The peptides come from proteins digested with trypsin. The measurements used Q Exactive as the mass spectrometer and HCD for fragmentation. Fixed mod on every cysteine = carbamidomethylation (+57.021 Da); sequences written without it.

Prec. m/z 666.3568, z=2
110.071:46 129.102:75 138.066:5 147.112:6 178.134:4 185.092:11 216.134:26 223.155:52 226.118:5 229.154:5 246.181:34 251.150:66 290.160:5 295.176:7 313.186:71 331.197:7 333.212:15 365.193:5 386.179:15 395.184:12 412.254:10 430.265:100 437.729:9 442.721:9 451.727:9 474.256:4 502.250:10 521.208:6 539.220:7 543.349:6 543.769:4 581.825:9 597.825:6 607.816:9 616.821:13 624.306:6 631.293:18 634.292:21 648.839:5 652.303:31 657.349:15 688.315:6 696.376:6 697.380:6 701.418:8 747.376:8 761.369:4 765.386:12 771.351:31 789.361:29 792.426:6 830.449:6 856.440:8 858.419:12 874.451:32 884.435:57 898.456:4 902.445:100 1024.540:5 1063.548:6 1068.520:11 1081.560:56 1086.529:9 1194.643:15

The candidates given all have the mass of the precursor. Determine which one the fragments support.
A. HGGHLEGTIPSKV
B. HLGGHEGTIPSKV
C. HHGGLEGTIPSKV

HLGGHEGTIPSKV, candidate B. For the b and y ions, the match counts are 18 for A, 21 for B and 18 for C.

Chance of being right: 99%
Peak labels: [(902.445, "b9"), (430.265, "y4"), (313.186, "internal PSK"), (251.150, "b2"), (884.435, "b9-H2O"), (1081.560, "y11"), (223.155, "a2"), (110.071, "imm. H"), (246.181, "y2"), (874.451, "a9"), (771.351, "b8-H2O"), (789.361, "b8"), (216.134, "internal SK"), (631.293, "b6"), (657.349, "p-H2O^2"), (333.212, "y3"), (386.179, "b8-H2O^2"), (1194.643, "y12"), (395.184, "b8^2"), (1068.520, "b11-H2O"), (185.092, "internal PS"), (502.250, "b5"), (412.254, "y4-H2O"), (1086.529, "b11"), (607.816, "b12^2"), (442.721, "b9-H2O^2"), (451.727, "b9^2"), (701.418, "y7"), (295.176, "internal PSK-H2O"), (597.825, "y12^2"), (688.315, "b7"), (543.349, "y5"), (1063.548, "y11-H2O"), (290.160, "b3-H2O"), (1024.540, "y10"), (229.154, "y2-NH3"), (365.193, "b4"), (474.256, "a5"), (761.369, "a8"), (543.769, "b11^2")]